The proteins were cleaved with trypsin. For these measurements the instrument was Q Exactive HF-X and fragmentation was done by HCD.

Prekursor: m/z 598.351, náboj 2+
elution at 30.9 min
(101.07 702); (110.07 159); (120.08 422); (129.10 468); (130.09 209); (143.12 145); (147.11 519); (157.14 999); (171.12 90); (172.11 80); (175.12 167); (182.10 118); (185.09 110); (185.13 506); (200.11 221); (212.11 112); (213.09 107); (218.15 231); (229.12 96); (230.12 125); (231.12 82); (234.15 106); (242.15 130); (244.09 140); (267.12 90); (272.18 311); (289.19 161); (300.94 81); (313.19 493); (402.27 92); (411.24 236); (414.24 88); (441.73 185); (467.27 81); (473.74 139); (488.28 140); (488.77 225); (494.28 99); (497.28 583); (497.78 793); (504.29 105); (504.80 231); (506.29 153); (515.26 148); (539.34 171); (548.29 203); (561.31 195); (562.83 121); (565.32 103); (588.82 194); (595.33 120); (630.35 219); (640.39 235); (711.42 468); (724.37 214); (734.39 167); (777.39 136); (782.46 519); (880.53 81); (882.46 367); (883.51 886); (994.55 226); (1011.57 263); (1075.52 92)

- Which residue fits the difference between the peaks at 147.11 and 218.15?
  The residue mass of alanine (A) is 71.04, which matches the gap of 71.04.

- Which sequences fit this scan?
  ALQTAATHLAAK
Match confidence: 99%
Also possible: nothing close

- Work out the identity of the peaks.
  imm(Q) 101.07 | imm(H) 110.07 | y1-H2O 129.10 | y1-NH3 130.09 | y1 147.11 | a2 157.14 | b2 185.13 | int. QT-H2O 212.11 | y2 218.15 | int. QT 230.12 | int. LQ 242.15 | y3 289.19 | b3 313.19 | y4 402.27 | b4 414.24 | b5-H2O 467.27 | y10-H2O(2+) 497.28 | y10-NH3(2+) 497.78 | y10(2+) 506.29 | y5 539.34 | y11(2+) 562.83 | y6 640.39 | y7 711.42 | b8-NH3 777.39 | y8 782.46 | y9 883.51 | y10-NH3 994.55 | y10 1011.57

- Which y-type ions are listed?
  y1, y2, y3, y4, y5, y6, y7, y8, y9, y10 and y11.

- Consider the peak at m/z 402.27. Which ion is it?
  Assignment for m/z 402.27: y4, i.e. the last 4 residues (LAAK), charge 1+.

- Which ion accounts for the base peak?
  At m/z 157.14 the ion is a2, which denotes the first 2 residues (AL), charge 1+, minus CO.

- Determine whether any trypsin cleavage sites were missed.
  None were missed.